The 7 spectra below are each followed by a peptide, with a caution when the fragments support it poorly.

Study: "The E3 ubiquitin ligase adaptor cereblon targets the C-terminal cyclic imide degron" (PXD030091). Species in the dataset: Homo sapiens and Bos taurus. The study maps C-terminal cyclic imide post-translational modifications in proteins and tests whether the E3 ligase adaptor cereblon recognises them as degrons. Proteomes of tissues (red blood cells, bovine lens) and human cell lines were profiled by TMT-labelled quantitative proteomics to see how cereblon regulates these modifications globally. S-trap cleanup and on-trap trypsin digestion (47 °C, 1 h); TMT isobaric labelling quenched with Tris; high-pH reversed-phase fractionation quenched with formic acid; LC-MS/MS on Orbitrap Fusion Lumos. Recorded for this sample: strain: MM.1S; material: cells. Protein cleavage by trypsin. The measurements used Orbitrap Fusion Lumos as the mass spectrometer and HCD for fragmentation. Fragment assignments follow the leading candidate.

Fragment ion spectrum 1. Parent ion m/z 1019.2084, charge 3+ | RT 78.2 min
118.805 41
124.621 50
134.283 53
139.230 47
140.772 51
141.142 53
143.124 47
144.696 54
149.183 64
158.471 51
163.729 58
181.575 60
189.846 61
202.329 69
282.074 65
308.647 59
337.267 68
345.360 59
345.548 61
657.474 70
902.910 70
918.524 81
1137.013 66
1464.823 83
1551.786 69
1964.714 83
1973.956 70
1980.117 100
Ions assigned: nothing assigned
Candidate peptides: unidentified

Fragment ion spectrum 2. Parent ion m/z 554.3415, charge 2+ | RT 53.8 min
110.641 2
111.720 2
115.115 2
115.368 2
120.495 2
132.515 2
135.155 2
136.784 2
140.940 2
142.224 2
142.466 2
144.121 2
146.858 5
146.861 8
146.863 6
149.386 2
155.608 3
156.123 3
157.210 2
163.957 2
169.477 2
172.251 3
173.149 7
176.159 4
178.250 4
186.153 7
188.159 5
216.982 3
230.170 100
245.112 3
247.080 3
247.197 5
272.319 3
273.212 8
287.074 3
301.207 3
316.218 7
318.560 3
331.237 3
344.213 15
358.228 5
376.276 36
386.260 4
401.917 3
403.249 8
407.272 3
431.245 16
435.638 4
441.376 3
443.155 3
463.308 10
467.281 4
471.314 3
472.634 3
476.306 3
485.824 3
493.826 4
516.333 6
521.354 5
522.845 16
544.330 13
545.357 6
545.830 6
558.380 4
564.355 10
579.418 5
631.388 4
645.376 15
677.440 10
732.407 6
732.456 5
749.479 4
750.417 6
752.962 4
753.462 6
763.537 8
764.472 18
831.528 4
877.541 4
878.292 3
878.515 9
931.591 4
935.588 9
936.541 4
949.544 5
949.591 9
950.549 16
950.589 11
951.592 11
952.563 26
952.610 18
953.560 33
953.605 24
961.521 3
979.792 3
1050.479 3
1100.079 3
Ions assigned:
376.276	y1 +K(tmt)
463.308	y2 +S
764.472	y5 +TLS
344.213	b2 +(tmt)-GG
645.376	b5 +TLS
732.407	b6 +S
316.218	a2
545.830	prec-NH3 2+
230.170	intact tag
Candidate peptides:
- (tmt)-GGTLSSK(tmt), probability 0.45
- (tmt)-ISGGTSK(tmt), probability 0.15
- another sequence or form, probability 0.40

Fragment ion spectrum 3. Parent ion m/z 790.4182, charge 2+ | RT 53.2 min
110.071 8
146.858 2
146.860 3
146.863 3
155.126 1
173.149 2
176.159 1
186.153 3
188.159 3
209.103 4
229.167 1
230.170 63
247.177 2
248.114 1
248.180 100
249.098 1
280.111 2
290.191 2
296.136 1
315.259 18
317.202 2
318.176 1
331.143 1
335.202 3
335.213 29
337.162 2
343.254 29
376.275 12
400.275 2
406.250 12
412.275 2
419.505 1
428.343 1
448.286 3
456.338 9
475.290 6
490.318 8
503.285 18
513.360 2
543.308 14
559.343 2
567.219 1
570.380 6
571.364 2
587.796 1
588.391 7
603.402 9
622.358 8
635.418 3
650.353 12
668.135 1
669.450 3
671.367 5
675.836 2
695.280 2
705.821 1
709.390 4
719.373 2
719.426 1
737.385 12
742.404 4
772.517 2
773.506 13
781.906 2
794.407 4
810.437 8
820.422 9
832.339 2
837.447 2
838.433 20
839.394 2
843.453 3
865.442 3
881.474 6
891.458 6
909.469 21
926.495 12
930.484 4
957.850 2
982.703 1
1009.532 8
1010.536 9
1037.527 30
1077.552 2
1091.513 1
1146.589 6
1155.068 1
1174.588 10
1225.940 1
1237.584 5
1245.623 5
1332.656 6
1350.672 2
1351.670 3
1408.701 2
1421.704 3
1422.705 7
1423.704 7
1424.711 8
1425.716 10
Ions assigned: nothing assigned
Candidate peptides: no peptide assigned

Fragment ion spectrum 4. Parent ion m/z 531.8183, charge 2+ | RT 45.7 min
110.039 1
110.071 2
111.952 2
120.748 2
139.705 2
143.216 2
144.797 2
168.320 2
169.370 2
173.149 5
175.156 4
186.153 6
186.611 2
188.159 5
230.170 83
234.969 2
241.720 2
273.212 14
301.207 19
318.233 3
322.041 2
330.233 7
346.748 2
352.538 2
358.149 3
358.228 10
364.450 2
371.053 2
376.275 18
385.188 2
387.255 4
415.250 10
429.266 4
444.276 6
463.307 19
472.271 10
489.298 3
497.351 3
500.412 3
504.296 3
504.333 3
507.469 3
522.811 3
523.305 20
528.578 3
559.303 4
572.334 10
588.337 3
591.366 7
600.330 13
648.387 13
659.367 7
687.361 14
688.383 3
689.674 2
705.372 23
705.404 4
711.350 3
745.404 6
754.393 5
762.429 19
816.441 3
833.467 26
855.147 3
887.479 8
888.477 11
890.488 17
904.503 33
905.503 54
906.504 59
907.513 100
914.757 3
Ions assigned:
376.275	y1 +K(tmt)
648.387	y4 +NGT
705.404	y5 +G
762.429	y6 +G
301.207	b1 +(tmt)-A
358.228	b2 +G
415.250	b3 +G
687.361	b6 +NGT
688.383	y5-NH3
745.404	y6-NH3
273.212	a1
330.233	a2
387.255	a3
659.367	a6
522.811	prec-H2O 2+
523.305	prec-NH3 2+
230.170	intact tag
Candidate peptides:
- (tmt)-AGGNGTK(tmt), probability 0.70
- another sequence or form, probability 0.30

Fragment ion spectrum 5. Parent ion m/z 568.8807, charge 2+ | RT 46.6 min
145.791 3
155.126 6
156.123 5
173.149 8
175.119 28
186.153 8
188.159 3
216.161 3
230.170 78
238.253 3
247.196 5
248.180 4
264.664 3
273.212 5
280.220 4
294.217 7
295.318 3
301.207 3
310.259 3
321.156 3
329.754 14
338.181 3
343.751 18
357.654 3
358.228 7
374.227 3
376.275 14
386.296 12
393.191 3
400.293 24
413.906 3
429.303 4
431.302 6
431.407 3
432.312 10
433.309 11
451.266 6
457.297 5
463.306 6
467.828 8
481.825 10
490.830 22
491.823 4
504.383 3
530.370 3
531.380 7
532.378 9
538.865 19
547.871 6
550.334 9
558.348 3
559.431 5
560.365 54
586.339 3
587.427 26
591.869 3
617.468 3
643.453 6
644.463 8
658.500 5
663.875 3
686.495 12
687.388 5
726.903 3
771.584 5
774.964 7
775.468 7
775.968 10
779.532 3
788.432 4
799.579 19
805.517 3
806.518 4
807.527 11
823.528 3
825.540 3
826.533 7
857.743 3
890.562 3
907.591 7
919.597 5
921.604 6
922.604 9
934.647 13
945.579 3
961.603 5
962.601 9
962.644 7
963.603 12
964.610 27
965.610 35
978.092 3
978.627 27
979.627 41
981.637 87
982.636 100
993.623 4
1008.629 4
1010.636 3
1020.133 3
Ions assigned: nothing assigned
Candidate peptides: unidentified

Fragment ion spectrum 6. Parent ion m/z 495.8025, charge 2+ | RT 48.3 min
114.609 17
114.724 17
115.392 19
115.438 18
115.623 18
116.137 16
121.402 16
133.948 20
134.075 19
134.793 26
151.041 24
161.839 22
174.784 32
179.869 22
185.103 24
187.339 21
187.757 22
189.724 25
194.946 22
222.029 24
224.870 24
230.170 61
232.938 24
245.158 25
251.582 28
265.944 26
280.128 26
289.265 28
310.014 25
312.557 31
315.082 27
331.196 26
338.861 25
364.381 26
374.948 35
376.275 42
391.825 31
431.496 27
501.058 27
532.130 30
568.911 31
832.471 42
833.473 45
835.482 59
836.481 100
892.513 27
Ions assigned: nothing assigned
Candidate peptides: no confident match

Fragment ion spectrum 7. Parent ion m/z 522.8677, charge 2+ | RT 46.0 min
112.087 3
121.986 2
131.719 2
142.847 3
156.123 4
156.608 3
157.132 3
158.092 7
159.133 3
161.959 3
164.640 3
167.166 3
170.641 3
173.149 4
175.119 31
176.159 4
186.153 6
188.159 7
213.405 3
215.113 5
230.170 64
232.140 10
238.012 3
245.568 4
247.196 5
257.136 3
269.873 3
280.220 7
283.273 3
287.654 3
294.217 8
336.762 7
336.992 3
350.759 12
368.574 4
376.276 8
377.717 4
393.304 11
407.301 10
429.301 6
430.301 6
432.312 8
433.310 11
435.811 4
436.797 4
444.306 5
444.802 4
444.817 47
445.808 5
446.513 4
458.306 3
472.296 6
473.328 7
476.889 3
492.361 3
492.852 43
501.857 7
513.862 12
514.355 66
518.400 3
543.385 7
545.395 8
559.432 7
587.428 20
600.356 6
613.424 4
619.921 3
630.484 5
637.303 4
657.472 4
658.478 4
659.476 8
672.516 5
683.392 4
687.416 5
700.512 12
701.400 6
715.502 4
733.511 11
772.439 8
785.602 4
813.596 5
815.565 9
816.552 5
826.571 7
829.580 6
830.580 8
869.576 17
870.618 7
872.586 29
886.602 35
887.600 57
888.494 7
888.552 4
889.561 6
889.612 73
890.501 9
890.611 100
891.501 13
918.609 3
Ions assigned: nothing assigned
Candidate peptides: no reliable match